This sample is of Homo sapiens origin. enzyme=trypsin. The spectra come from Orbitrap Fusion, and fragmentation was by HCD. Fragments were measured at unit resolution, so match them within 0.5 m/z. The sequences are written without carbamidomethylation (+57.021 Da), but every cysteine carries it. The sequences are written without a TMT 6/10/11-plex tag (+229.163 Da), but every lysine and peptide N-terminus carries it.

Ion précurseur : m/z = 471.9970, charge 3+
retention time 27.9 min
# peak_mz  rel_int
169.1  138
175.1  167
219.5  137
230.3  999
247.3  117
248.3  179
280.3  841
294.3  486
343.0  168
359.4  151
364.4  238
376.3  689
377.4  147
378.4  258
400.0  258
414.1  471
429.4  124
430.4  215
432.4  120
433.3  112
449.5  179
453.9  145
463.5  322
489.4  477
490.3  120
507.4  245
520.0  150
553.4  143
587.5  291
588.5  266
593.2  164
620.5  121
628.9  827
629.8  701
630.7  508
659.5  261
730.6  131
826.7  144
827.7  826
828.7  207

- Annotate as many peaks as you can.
  376.3 y1 +K, 489.4 y2 +L, 588.5 y3 +V, 659.5 y4 +A, 730.6 y5 +A, 827.7 y6 +P, 587.5 b1 +K, 294.3 b1++, 343.0 b2++ +P, 378.4 b3++ +A, 826.7 b4 +A, 414.1 b4++, 463.5 b5++ +V, 520.0 b6++ +L, 377.4 y1 isotope, 490.3 y2 isotope, 828.7 y6 isotope

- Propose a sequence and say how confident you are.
  KPAAVLK
Estimated confidence: probable